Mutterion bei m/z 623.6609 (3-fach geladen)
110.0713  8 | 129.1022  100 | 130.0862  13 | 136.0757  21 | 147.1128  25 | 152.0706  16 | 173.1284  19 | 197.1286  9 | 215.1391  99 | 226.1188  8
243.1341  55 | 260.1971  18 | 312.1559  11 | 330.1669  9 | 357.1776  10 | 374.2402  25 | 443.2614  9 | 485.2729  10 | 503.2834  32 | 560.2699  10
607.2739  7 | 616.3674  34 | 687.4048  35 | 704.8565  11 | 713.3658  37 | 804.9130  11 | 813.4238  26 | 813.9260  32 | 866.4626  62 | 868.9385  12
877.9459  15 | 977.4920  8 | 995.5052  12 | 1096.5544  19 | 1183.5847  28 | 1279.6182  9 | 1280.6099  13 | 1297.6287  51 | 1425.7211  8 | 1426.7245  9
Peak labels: no assignments
Candidate: no confident match
Observed mass: 1867.961 Da

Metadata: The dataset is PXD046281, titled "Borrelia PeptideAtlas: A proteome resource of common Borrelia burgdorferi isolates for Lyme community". This sample is of Borreliella burgdorferi origin. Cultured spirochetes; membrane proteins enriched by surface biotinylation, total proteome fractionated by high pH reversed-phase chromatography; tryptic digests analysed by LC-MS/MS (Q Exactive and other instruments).